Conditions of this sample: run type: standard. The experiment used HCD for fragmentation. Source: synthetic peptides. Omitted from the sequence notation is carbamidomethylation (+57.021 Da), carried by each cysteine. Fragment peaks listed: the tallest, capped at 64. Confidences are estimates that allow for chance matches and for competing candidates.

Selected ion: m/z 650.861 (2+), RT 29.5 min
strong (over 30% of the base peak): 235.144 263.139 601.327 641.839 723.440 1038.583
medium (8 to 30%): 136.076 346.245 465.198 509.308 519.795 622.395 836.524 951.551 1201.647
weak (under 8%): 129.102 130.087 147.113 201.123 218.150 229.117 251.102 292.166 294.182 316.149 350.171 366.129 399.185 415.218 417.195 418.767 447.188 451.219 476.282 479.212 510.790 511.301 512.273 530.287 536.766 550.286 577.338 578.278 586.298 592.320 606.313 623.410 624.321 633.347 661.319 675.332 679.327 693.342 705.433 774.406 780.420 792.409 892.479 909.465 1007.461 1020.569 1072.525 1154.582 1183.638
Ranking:
1. VYSDITLYKAK, 99%
Calculated monoisotopic mass: 1299.7075 Da | Intensity explained: 87% | Bond coverage: 10 of 10 | Neutral mass: 1299.707 Da | Order not fixed by the main ion series: none
Annotation: y1 +K (147.113), y2 +A (218.150), y3 +K (346.245), y4 +Y (509.308), y5 +L (622.395), y6 +T (723.440), y7 +I (836.524), y7++ (418.767), y8 +D (951.551), y8++ (476.282), y9 +S (1038.583), y9++ (519.795), y10 +Y (1201.647), y10++ (601.327), b2 +VY (263.139), b3 +S (350.171), b4 +D (465.198), b5 +I (578.278), b6 +T (679.327), b7 +L (792.409), y1-H2O (129.102), y1-NH3 (130.087), y2-NH3 (201.123), y6-H2O (705.433), y9-H2O (1020.569), y9-H2O++ (510.790), y10-H2O (1183.638), y10-H2O++ (592.320), b4-H2O (447.188), b6-H2O (661.319), b7-H2O (774.406), a2 (235.144), a5 (550.286), internal DI (229.117), internal YS (251.102), internal YK (292.166), internal SDI (316.149), internal YSD (366.129), internal SDIT (417.195), internal YSDI (479.212), imm(Y) (136.076)